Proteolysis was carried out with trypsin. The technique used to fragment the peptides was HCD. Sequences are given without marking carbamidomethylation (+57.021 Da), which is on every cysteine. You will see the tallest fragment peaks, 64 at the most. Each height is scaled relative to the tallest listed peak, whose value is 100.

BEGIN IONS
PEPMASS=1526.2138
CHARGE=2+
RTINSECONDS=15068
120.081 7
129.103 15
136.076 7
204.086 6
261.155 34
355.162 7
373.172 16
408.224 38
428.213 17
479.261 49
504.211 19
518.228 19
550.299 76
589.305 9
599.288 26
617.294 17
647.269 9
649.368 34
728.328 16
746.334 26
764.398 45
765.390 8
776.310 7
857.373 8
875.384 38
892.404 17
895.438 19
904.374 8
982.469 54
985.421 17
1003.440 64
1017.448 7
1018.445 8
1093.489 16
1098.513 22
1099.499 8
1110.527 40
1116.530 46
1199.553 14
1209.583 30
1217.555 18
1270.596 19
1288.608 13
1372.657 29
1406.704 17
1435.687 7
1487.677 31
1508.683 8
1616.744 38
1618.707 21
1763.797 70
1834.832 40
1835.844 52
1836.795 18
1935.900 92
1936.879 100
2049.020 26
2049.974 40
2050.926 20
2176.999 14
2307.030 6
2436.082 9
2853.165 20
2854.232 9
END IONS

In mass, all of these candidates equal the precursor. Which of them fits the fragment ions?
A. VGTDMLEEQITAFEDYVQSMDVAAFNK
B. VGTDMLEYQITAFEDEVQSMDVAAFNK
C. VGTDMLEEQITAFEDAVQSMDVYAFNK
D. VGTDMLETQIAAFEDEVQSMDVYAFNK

VGTDMLEEQITAFEDYVQSMDVAAFNK, listed as A.

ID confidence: almost certain
Explained peaks: imm. F = 120.081, a2 = 129.103, imm. Y = 136.076, y2 = 261.155, b4-H2O = 355.162, b4 = 373.172, y3 = 408.224, y4 = 479.261, b5 = 504.211, y5 = 550.299, a6 = 589.305, b6-H2O = 599.288, b6 = 617.294, y6 = 649.368, b7-H2O = 728.328, b7 = 746.334, y7 = 764.398, b8-H2O = 857.373, b8 = 875.384, y8 = 895.438, y9 = 982.469, b9-H2O = 985.421, b9 = 1003.440, y10-NH3 = 1093.489, b10-H2O = 1098.513, b10-NH3 = 1099.499, y10 = 1110.527, b10 = 1116.530, b11-H2O = 1199.553, y11 = 1209.583, b11 = 1217.555, b12-H2O = 1270.596, b12 = 1288.608, y12 = 1372.657, b13 = 1435.687, y13 = 1487.677, y14 = 1616.744, y15 = 1763.797, y16 = 1834.832, y16+i = 1835.844, y17 = 1935.900, y19 = 2176.999